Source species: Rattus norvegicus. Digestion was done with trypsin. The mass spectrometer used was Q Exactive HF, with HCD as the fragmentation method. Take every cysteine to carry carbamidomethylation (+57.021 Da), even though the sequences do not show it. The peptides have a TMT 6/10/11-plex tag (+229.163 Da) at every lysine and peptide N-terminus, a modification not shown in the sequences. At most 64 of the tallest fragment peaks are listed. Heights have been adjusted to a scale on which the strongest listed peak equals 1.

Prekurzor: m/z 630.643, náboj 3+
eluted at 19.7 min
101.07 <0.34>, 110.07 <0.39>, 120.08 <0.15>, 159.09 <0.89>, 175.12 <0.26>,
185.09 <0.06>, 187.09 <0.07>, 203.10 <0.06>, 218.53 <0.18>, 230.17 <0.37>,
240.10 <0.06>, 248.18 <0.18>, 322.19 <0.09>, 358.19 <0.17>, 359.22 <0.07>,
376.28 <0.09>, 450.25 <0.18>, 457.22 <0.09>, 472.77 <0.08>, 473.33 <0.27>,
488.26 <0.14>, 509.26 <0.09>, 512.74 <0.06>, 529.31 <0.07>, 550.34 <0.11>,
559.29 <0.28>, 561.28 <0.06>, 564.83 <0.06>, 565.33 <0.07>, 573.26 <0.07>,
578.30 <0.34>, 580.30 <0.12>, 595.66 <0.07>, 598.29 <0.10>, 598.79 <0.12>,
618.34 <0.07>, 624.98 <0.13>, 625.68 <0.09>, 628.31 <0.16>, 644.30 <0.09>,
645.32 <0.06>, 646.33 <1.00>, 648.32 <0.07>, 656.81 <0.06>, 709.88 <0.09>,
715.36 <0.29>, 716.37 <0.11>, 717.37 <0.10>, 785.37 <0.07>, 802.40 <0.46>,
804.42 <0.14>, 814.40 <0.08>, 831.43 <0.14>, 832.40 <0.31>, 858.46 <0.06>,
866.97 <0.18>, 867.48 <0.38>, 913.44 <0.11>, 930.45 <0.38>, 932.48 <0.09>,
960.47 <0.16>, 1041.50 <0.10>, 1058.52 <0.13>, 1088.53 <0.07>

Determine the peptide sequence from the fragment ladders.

Precursor m/z = 630.643, charge = 3+, neutral mass = 1888.907 Da.

For the y series, read from the C-terminus and start from water plus a proton (19.018):
y1 175.12: +156.10 = R
y2 322.19: +147.07 = F
y3 450.25: +128.06 = Q
y4 578.30: +128.05 = Q
y5 715.36: +137.06 = H
y6 802.40: +87.04 = S
y7 930.45: +128.05 = Q
y8 1058.52: +128.07 = Q
From the last y ion to the whole peptide (MH+): 831.39 = a gap of unknown composition

b series | from N-terminus | start H+ (1.007):
b1 359.22: +358.21 = E with the terminal +229.16
b2 488.26: +129.04 = E
b3 559.29: +71.03 = A
b4 646.33: +87.04 = S
b5 832.40: +186.07 = W
b6 960.47: +128.07 = Q
b7 1088.53: +128.06 = Q

This spectrum was matched to EEASWQQSHQQFR, which has a computed mass of 1888.902 Da.

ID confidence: 99%
Peak labels:
ion	m/z
imm. Q	101.07
imm. H	110.07
imm. F	120.08
imm. W	159.09
y1	175.12
intact tag	230.17
y2	322.19
y5++	358.19
b1	359.22
y3	450.25
y7-NH3++	457.22
b2	488.26
b3	559.29
y4-NH3	561.28
y4	578.30
a4	618.34
b4-H2O	628.31
b4	646.33
b9++	656.81
y5	715.36
y6-NH3	785.37
y6	802.40
a5	804.42
b5-H2O	814.40
b5	832.40
y7-NH3	913.44
y7	930.45
a6	932.48
b6	960.47
y8-NH3	1041.50
y8	1058.52
b7	1088.53